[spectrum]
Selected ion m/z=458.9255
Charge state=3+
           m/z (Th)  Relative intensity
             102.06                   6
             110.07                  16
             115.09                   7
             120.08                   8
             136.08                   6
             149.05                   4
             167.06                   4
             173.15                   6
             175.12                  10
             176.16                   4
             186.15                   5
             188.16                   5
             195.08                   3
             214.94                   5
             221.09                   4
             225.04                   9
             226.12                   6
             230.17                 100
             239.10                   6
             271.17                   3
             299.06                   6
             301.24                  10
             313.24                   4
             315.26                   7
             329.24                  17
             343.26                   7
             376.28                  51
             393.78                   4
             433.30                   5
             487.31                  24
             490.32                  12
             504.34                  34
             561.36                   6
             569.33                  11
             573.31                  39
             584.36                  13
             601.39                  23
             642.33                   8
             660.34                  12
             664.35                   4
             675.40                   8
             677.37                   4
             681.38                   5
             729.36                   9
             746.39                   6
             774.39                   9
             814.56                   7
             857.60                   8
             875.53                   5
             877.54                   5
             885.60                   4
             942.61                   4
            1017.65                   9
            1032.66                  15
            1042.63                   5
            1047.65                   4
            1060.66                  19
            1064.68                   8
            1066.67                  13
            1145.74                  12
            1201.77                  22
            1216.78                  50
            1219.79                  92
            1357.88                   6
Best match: (tmt)-VEDSNPQK(tmt) - 99%
Calculated monoisotopic mass: 1373.7556 Da
Error: -0.7 ppm
Share of listed intensity explained: 42%
Backbone bonds with an ion: 6 of 7
Source protein: Thymocyte nuclear protein 1 (THYN1, Q9P016)
Organism: Homo sapiens
Order not fixed by the main ion series: E2-D3
Fragment matches:
230.17  intact tag
376.28  y1
573.31  b3
504.34  y2
487.31  y2-17
601.39  y3
329.24  b1
584.36  y3-17
660.34  b4
301.24  a1
774.39  b5
642.33  b4-18
102.06  imm. E
746.39  a5

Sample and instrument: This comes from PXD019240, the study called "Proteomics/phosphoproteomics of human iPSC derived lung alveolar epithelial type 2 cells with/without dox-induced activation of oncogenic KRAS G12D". Source species: Homo sapiens. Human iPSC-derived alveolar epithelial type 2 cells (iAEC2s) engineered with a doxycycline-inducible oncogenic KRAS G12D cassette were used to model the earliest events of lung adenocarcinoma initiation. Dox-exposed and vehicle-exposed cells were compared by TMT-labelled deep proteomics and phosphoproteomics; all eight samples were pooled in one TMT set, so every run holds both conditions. Protein cleavage by trypsin. The data come from Q Exactive HF-X. The software merged each recognised isotope cluster into one peak at charge 1.